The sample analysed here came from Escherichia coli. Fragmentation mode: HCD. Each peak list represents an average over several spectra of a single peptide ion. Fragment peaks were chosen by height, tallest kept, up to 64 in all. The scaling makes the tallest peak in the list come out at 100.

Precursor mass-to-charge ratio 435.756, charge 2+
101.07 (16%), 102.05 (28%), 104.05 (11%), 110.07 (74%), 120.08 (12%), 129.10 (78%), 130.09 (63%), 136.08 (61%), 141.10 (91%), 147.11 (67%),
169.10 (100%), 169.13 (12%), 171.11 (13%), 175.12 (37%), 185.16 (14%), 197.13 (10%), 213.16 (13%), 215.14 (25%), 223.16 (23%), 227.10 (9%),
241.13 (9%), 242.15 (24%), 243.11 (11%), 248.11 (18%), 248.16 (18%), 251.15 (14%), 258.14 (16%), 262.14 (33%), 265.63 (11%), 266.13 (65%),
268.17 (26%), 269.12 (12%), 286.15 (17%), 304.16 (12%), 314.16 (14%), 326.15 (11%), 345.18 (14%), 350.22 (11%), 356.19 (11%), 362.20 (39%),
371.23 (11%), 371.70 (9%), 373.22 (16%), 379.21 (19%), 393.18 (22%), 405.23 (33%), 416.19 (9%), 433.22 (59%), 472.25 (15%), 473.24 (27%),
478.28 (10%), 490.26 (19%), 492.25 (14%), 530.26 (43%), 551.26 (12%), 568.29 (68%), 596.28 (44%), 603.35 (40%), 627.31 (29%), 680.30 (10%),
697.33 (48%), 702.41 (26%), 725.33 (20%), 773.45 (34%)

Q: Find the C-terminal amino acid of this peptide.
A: Lysine, i.e. K.

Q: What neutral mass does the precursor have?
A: In daltons, 869.497, from (m/z − 1.00728) × 2.

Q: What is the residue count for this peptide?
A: Its length is 8 residues.

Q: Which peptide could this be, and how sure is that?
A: PAVLQNTK [0.99]

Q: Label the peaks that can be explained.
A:
101.07	imm. Q
129.10	y(1)-H2O
130.09	y(1)-NH3
141.10	a(2)
147.11	y(1)
169.10	b(2)
248.16	y(2)
268.17	b(3)
345.18	y(3)-NH3
356.19	int. LQN
362.20	y(3)
472.25	y(4)-H2O
473.24	y(4)-NH3
490.26	y(4)
603.35	y(5)
702.41	y(6)
773.45	y(7)

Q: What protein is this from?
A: Flagellar hook-associated protein 1 (flgK, P33235), residues 333 to 340.

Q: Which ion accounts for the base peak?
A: It is b(2) at m/z 169.10: the first 2 residues (PA), charge 1+.

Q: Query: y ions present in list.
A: y1, y2, y3, y4, y5, y6 and y7.

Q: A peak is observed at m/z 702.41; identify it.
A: What appears at m/z 702.41 is y(6), namely the last 6 residues (VLQNTK), charge 1+.